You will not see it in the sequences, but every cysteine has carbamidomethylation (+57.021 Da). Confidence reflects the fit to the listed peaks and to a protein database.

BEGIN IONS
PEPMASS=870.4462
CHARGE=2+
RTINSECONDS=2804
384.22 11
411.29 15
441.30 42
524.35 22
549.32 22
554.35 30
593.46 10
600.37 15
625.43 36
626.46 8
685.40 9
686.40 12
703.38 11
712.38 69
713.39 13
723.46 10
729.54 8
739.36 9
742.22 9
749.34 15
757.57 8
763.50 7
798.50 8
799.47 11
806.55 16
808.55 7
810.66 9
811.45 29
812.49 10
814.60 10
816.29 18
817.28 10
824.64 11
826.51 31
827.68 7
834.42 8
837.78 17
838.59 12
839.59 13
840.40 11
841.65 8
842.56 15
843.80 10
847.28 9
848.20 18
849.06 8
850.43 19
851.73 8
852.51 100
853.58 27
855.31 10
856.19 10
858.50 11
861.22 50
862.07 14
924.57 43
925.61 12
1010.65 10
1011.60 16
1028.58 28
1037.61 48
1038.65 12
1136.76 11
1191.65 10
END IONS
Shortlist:
* LECNSVILVYCTLR (firm, 99%)
PTMs: only the fixed ones; Formula: C75H126N20O23S2; Mass error: +1.9 ppm; Explained intensity: 38%; Measured neutral mass: 1738.878 Da
Explained peaks: 549.32 (y4), 685.40 (b6-H2O), 686.40 (b6-NH3), 703.38 (b6), 712.38 (y5), 713.39 (y5+i), 798.50 (b7-H2O), 799.47 (b7-NH3), 811.45 (y6), 812.49 (y6+i), 861.22 (prec-H2O(2+)), 924.57 (y7), 925.61 (y7+i), 1010.65 (b9-H2O), 1011.60 (b9-NH3), 1028.58 (b9), 1037.61 (y8), 1038.65 (y8+i), 1136.76 (y9), 1191.65 (b10)

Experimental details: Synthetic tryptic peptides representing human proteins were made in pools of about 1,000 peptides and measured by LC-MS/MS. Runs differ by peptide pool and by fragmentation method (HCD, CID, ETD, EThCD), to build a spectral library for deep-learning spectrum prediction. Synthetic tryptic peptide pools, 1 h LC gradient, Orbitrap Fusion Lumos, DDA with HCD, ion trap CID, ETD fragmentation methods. Recorded for this sample: run type: standard; material: synthetic tryptic peptide pool. Fragmented using CID. Low-resolution MS/MS; allow 0.5 m/z on fragment masses. Sample: chemically synthesised peptides.